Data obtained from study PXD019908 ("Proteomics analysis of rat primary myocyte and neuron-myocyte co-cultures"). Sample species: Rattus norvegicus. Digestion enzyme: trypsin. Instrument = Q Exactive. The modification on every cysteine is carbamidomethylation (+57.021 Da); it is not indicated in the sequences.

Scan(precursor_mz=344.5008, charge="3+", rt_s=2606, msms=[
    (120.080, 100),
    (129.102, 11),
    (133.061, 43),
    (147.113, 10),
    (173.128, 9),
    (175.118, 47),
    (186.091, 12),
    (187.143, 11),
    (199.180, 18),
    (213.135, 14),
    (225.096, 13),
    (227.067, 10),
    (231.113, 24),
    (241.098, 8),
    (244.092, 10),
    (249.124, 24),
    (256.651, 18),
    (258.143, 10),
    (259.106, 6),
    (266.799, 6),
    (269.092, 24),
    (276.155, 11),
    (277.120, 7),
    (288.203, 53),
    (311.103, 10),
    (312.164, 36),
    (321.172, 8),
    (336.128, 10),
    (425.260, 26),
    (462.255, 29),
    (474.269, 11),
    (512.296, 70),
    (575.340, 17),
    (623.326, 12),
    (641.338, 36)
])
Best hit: DQFESHLR
Certainty: 99%
Theoretical neutral mass: 1030.4832 Da
Error: -2.6 ppm
Cleavages seen: 6 of 7
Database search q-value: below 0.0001
Stretches of unproven order: D1-Q2
Identified fragments: [(175.118, "y1"), (288.203, "y2"), (425.260, "y3"), (213.135, "y3++"), (512.296, "y4"), (256.651, "y4++"), (641.338, "y5"), (321.172, "y5++"), (244.092, "b2"), (623.326, "y5-H2O"), (312.164, "y5-H2O++"), (227.067, "b2-NH3"), (225.096, "internal-SH"), (249.124, "internal-FE-CO"), (259.106, "internal-FE-H2O"), (277.120, "internal-FE"), (120.080, "imm F")]